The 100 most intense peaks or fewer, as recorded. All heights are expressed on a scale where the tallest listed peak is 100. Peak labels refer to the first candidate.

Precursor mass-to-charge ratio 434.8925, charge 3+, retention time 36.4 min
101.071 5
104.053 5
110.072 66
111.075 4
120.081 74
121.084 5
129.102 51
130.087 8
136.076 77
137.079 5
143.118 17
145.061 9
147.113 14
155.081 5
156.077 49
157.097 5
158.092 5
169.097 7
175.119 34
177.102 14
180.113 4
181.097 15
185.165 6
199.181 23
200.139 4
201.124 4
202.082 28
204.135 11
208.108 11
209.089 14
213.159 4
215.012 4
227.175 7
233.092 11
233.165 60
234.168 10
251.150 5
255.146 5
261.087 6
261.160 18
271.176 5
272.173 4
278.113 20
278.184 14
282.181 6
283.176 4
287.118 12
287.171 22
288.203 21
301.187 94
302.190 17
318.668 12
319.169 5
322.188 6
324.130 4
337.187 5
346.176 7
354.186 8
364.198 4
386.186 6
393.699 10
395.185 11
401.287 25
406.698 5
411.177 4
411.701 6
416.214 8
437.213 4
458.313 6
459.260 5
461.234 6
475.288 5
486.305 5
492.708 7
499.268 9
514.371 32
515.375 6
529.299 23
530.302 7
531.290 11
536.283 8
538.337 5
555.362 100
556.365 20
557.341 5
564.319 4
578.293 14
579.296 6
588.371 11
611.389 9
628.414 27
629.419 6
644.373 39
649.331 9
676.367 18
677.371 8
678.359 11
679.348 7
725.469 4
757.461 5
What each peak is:
a1: 101.07
imm(M): 104.05
imm(H): 110.07
imm(H) M+1: 111.08
y1: 156.08
b2-18: 208.11
b2-17: 209.09
a3: 255.15
y2: 287.12
y5^2: 318.67
y5^2 M+1: 319.17
y6^2: 354.19
b4-18: 364.20
y3: 386.19
b8-18^2: 393.70
y7^2: 411.70
y8^2: 461.23
y4: 499.27
b6-18: 578.29
b6-18 M+1: 579.30
b7-18: 649.33
Candidate peptides:
- QPGVVDAHLVMH [99%]
Modified residues: none
Calculated monoisotopic mass: 1301.6550 Da
Error: +0.5 ppm
Matched intensity: 18%
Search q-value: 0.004
Peptide ends: one end was not made by the enzyme

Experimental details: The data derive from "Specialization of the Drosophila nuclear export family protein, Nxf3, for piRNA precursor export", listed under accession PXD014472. Derived from Drosophila melanogaster. The sample: strain: w1118; material: ovary; genotype: wild type (control); time: 3-5 days old; treatment: Nxf3 immunoprecipitation; extract: anti-Nxf3 immunoprecipitate, on-bead trypsin digest. Proteins were digested with trypsin. Recorded with HCD fragmentation (instrument: Q Exactive HF).